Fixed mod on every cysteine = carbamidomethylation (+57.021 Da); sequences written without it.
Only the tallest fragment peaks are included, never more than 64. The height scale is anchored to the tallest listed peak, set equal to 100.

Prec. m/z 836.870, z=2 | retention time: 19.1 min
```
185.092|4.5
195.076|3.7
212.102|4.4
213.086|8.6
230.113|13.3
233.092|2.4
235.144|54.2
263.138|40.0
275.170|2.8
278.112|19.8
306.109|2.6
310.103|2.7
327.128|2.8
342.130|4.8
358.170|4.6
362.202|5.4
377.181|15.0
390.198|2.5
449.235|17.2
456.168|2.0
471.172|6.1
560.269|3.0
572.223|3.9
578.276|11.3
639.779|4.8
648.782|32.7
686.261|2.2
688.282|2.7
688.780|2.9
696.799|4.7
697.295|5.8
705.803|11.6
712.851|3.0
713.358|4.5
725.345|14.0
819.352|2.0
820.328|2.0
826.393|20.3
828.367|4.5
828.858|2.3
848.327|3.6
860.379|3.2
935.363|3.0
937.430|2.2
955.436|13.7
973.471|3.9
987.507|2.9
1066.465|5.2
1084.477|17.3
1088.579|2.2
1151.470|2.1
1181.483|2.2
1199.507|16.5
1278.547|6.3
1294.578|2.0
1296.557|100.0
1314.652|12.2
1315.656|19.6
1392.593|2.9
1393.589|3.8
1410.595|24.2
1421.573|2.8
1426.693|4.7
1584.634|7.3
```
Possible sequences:
#1 VYNPDEETFESSQK, probability 99%
Molecular formula: C72H105N17O29
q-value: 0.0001
Measured neutral mass: 1671.725 Da
Fragment matches:
ion	m/z
PD-28 internal	185.092
NP internal	212.102
PD internal	213.086
a2	235.144
b2	263.138
y2	275.170
YN internal	278.112
NPD internal	327.128
PDE internal	342.130
y3	362.202
b3	377.181
y4	449.235
NPDE internal	456.168
PDEE internal	471.172
y5-18	560.269
PDEET internal	572.223
y5	578.276
y11-18^2	639.779
y11^2	648.782
y12-18^2	696.799
y12-17^2	697.295
y12^2	705.803
y6	725.345
y7	826.393
y8-18	937.430
y8	955.436
y9-18	1066.465
y9	1084.477
y10-18	1181.483
y10	1199.507
y11-18	1278.547
y11	1296.557
y12-18	1392.593
y12-18 M+1	1393.589
y12	1410.595

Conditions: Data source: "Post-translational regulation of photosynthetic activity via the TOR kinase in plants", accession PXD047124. Derived from Nicotiana benthamiana. The sample: material: leaf; treatment: biotin labelling; extract: streptavidin enrichment of biotinylated proteins. Cleaved with trypsin. For these measurements the instrument was Q Exactive and fragmentation was done by HCD.